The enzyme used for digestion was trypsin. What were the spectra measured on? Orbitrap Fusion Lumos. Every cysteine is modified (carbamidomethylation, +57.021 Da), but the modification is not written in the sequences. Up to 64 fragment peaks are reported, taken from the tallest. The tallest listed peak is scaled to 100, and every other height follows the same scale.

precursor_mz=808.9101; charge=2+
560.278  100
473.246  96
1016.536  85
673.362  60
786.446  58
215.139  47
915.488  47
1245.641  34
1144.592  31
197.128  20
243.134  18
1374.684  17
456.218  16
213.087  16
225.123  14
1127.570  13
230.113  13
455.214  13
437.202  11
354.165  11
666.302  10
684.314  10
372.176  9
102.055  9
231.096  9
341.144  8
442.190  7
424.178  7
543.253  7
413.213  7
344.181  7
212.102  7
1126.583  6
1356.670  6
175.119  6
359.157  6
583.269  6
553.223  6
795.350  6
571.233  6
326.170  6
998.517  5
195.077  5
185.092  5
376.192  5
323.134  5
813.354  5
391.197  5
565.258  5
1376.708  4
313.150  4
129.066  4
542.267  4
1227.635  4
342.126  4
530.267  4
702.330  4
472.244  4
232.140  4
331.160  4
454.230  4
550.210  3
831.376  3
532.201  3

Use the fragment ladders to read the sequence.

Precursor at m/z 808.9101 and 2+, hence neutral mass 1615.806 Da.

Here is the y series, read from the C-terminus and starting from water plus a proton (19.018):
y1 175.119: +156.101 = R
y2 232.140: +57.021 = G
y4 376.192: +144.052 = maybe G + S; order not shown
y5 473.246: +97.054 = P
y6 560.278: +87.032 = S
y7 673.362: +113.084 = L/I
y8 786.446: +113.084 = L/I
y9 915.488: +129.042 = E
y10 1016.536: +101.048 = T
y12 1245.641: +229.105 = maybe Q + T; order not shown
y13 1374.684: +129.043 = E
Delta (MH+ - last y): 242.13 = maybe E + L/I, or K + N; order not shown

b ladder from the N-terminus, baseline proton = 1.007:
b2 243.134: +242.127 = maybe E + L/I, or K + N; order not shown
b3 372.176: +129.042 = E
b? 702.330: +330.154 = a gap, not read here
b? 831.376: +129.046 = E

Sequence with mass gaps: [242.127]E[229.105]TELLSP[144.052]GR. Any L could be I.

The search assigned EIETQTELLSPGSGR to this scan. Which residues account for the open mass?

Gap 242.127 -> EI (242.127)
Gap 229.105 -> TQ (229.106)
Gap 144.052 -> GS (144.053)
Whole peptide: calculated 1615.805 Da, measured 1615.806.

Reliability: 99%
What each peak is: y1 at 175.119, y2 at 232.140, y4 at 376.192, y5 at 473.246, y6 at 560.278, y7 at 673.362, y8 at 786.446, y9 at 915.488, y10 at 1016.536, y12 at 1245.641, y13 at 1374.684, b2 at 243.134, b3 at 372.176, b6 at 702.330, b7 at 831.376, y5-NH3 at 456.218, y6-H2O at 542.267, y6-NH3 at 543.253, y10-H2O at 998.517, y11-NH3 at 1127.570, y12-H2O at 1227.635, y13-H2O at 1356.670, b2-H2O at 225.123, b3-H2O at 354.165, b4-H2O at 455.214, b5-H2O at 583.269, b6-H2O at 684.314, b7-H2O at 813.354, a1 at 102.055, a2 at 215.139, a3 at 344.181, int(SP) at 185.092, int(TQ-H2O) at 212.102, int(ET-H2O) at 213.087, int(TQ) at 230.113, int(ET) at 231.096, int(TQT-H2O) at 313.150, int(TQT) at 331.160, int(ETQ-H2O) at 341.144, int(ETQ) at 359.157